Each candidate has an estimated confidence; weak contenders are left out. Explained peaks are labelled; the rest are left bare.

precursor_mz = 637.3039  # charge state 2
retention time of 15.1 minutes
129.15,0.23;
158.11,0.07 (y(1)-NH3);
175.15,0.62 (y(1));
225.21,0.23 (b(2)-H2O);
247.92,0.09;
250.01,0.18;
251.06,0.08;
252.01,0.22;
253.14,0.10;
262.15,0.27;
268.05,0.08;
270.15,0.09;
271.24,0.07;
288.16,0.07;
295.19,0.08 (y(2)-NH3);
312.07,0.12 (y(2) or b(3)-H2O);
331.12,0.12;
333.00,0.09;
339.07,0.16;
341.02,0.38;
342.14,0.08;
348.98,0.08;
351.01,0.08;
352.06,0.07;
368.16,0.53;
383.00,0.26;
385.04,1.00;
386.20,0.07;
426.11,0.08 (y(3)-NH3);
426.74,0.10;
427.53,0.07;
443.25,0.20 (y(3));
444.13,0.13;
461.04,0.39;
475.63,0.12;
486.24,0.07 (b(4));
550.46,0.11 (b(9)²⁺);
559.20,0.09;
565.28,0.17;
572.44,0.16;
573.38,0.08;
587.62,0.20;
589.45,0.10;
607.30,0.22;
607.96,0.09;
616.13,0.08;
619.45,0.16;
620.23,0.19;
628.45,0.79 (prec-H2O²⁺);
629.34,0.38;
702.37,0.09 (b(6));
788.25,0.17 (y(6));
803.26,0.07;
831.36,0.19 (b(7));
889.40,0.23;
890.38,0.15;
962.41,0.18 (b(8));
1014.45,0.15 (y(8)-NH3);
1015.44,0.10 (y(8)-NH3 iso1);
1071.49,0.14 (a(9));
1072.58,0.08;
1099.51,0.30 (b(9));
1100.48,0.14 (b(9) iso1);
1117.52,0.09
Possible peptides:
1) (ac)-SLSRSEEMHR (confidence 0.99)
Molecular formula: C50H84N18O19S
Calculated mass: 1272.5881 Da
Precursor error: +4.1 ppm
Matched intensity: 33%
Bonds covered: 5 of 9

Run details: The sample is from Sus scrofa domesticus. The study asks which proteins in seminal plasma extracellular vesicles relate to sperm motility in boars. Eight Duroc boars were split into high and low sperm motility groups (four each), and vesicle proteomes were compared by label-free LC-MS/MS alongside whole-transcriptome sequencing. Extracellular vesicles isolated by differential ultracentrifugation and 0.22 µm filtration; lysed in 8 M urea, trypsin digested; nano-LC C18 75 min gradient on UltiMate 3000 coupled to Orbitrap Fusion Lumos, positive mode, data-dependent acquisition. Sample conditions: strain: Duroc; material: seminal plasma extracellular vesicles; method: nano-LC C18, Orbitrap Fusion Lumos, positive mode, data-dependent acquisition. Peptides were produced with trypsin as the protease. Acquired with HCD fragmentation. The fragment scans are low resolution (about ±0.5 m/z).